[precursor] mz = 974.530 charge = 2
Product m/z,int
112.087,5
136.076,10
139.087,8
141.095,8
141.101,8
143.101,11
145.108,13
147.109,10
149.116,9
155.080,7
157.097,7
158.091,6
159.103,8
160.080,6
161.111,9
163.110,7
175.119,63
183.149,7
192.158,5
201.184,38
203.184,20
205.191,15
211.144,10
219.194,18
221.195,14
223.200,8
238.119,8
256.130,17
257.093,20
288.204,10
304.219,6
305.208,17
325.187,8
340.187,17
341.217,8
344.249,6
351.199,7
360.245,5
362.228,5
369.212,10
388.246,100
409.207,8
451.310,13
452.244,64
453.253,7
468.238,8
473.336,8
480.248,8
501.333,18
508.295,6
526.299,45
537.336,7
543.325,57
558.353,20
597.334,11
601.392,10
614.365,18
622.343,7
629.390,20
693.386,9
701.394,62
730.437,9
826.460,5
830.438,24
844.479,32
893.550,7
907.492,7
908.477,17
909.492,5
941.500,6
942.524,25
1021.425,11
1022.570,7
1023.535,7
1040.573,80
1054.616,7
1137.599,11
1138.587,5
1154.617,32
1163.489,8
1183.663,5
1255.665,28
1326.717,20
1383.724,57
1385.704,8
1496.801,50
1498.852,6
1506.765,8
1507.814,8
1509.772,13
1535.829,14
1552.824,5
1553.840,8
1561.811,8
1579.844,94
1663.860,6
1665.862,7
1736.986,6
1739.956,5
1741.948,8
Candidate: [iTRAQ8plex]-M[Oxidation]LGATNPLESAPGTIR
Confidence in the match: 0.99
Molecular formula: C76[13C]7H142N23[15N]O27S; Cleavages seen: 12 of 15; Protein match: Nucleoside diphosphate kinase (PTTT1_LOCUS2227, A0A8J9X2K0); Residues: 80-95; Residues the ladder does not order: P7-L8, P12-T14
Annotated peaks:
m/z 112.087: Imm-R-NH3
m/z 155.080: internal-PG
m/z 158.091: y1-NH3
m/z 175.119: y1
m/z 183.149: internal-PL-CO
m/z 211.144: internal-PL
m/z 238.119: internal-SAP-H2O
m/z 256.130: internal-SAP
m/z 288.204: y2
m/z 325.187: internal-NPL
m/z 340.187: internal-PLE
m/z 369.212: internal-PGTI
m/z 452.244: b1
m/z 501.333: b2-CH4SO
m/z 526.299: y5-NH3
m/z 537.336: a2
m/z 543.325: y5
m/z 558.353: b3-CH4SO
m/z 597.334: y6-NH3
m/z 614.365: y6
m/z 629.390: b4-CH4SO
m/z 693.386: b4
m/z 701.394: y7
m/z 730.437: b5-CH4SO
m/z 830.438: y8
m/z 844.479: b6-CH4SO
m/z 908.477: b6
m/z 942.524: precursor-CH4SO++
m/z 1022.570: y10-H2O
m/z 1023.535: y10-NH3
m/z 1040.573: y10
m/z 1054.616: b8-CH4SO
m/z 1137.599: y11-NH3
m/z 1154.617: y11
m/z 1183.663: b9-CH4SO
m/z 1255.665: y12
m/z 1326.717: y13
m/z 1383.724: y14
m/z 1496.801: y15

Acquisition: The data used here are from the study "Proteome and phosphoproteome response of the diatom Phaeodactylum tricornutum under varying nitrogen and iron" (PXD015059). Source organism: Phaeodactylum tricornutum. Sample details: material: cells. The digest was prepared with trypsin. Spectrometer: LTQ Orbitrap Velos.